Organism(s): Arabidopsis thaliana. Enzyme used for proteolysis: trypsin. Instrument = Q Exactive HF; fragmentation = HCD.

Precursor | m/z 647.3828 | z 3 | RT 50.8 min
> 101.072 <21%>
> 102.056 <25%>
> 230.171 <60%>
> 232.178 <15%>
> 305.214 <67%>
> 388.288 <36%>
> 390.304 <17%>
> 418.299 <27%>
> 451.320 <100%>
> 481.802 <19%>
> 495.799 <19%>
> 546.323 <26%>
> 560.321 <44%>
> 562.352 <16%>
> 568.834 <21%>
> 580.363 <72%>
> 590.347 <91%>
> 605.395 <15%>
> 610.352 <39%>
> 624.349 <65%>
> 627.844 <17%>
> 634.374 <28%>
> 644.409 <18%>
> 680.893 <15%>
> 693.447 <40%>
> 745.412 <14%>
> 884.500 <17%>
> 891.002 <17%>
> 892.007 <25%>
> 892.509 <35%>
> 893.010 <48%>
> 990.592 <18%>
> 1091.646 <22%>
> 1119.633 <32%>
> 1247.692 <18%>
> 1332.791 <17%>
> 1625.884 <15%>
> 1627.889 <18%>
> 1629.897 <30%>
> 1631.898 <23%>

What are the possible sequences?
[+304.2071]-RLSLSEEQLEK[+304.2071]
Reliability: 0.98
Other possibilities: none in contention

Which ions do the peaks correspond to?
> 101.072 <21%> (imm. Q)
> 102.056 <25%> (imm. E)
> 230.171 <60%> (none)
> 232.178 <15%> (none)
> 305.214 <67%> (tag ion)
> 388.288 <36%> (none)
> 390.304 <17%> (none)
> 418.299 <27%> (none)
> 451.320 <100%> (y1)
> 481.802 <19%> (none)
> 495.799 <19%> (b6^2)
> 546.323 <26%> (none)
> 560.321 <44%> (b7^2)
> 562.352 <16%> (y2-H2O)
> 568.834 <21%> (none)
> 580.363 <72%> (y2)
> 590.347 <91%> (none)
> 605.395 <15%> (none)
> 610.352 <39%> (none)
> 624.349 <65%> (b8^2)
> 627.844 <17%> (none)
> 634.374 <28%> (none)
> 644.409 <18%> (b3-NH3)
> 680.893 <15%> (b9^2)
> 693.447 <40%> (y3)
> 745.412 <14%> (b10^2)
> 884.500 <17%> (none)
> 891.002 <17%> (none)
> 892.007 <25%> (none)
> 892.509 <35%> (none)
> 893.010 <48%> (none)
> 990.592 <18%> (b6)
> 1091.646 <22%> (a7)
> 1119.633 <32%> (b7)
> 1247.692 <18%> (b8)
> 1332.791 <17%> (none)
> 1625.884 <15%> (none)
> 1627.889 <18%> (none)
> 1629.897 <30%> (none)
> 1631.898 <23%> (none)

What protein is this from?
Phosphoinositide phospholipase C 7 (PLC7, Q9LY51), residues 350 to 360; number of other genes with the same peptide: 6.

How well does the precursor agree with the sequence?
Computed m/z 647.3818, giving +1.6 ppm error.

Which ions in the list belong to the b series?
b6, b7, b8, b9 and b10.

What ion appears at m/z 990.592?
The ion b6 accounts for m/z 990.592: the first 6 residues (RLSLSE), charge 1+.